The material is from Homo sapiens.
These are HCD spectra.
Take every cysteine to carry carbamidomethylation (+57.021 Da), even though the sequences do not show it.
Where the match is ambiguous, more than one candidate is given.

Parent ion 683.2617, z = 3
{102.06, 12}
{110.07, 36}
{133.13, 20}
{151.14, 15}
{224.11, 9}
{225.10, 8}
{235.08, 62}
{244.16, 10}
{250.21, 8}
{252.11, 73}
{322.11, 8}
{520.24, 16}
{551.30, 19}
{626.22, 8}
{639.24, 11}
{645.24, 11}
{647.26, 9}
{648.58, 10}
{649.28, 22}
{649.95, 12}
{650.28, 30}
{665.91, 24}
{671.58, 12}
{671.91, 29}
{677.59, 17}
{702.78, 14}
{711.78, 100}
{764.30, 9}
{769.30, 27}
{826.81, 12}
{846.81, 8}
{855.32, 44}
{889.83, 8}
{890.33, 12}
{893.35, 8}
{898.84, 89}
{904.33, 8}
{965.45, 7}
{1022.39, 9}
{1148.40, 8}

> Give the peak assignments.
{"520.24": "y4", "649.28": "y5", "764.30": "y6", "893.35": "y7", "1022.39": "y8", "647.26": "y10^2", "711.78": "y11^2", "769.30": "y12^2", "826.81": "y13^2", "855.32": "y14^2", "898.84": "y15^2", "645.24": "y16^3", "252.11": "b2", "626.22": "b6", "702.78": "y11-H2O^2", "846.81": "y14-NH3^2", "889.83": "y15-H2O^2", "890.33": "y15-NH3^2", "235.08": "b2-NH3", "322.11": "b3-NH3", "224.11": "a2", "677.59": "p-NH3^3", "225.10": "internal HS", "102.06": "Imm-E", "110.07": "Imm-H"}

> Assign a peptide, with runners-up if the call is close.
{"NHSGN(deam)DERDEEDEERES": 0.99}